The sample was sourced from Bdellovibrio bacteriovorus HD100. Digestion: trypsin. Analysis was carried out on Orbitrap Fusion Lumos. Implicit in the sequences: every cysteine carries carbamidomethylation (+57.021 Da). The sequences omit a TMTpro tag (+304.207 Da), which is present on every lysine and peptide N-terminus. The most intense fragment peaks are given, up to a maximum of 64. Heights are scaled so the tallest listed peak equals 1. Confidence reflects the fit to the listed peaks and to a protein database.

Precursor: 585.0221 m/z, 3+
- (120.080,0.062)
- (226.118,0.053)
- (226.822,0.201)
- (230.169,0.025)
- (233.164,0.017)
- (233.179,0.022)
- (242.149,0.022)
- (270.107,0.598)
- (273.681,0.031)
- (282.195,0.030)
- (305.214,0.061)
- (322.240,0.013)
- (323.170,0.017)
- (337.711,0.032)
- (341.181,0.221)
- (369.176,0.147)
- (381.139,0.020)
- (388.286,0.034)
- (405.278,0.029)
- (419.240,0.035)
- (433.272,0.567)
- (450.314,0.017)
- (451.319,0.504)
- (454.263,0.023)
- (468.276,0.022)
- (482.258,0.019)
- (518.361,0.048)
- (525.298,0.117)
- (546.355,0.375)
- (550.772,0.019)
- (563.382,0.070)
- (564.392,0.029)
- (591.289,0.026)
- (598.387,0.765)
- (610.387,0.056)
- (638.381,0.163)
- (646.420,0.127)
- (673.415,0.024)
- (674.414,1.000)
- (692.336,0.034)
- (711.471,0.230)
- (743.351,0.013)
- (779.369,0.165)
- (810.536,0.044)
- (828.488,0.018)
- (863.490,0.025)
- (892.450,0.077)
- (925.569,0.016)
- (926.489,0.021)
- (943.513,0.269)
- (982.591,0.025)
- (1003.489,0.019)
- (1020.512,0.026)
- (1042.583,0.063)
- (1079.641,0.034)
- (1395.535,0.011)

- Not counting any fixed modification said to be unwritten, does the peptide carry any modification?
  Nope.

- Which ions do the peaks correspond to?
  120.080 imm(F); 226.118 internal QP; 242.149 internal LQ; 270.107 internal PGD; 305.214 whole tag; 369.176 internal PGDV; 405.278 a1; 433.272 b1; 451.319 y1; 482.258 internal PGDVL; 518.361 a2; 546.355 b2; 598.387 y2; 646.420 a3; 674.414 b3; 711.471 y3; 810.536 y4; 828.488 b5; 925.569 y5; 926.489 b6-NH3; 943.513 b6; 982.591 y6; 1042.583 b7; 1079.641 y7

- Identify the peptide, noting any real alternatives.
  QLQPGDVLFK
Match confidence: 0.99
Looks chimeric with: YGIPQISTGDMLR/3 at m/z 585.65, with 419.240 y3; 525.298 b2; 591.289 y5; 638.381 b3; 692.336 y6; 779.369 y7; 863.490 b5; 892.450 y8; 1020.512 y9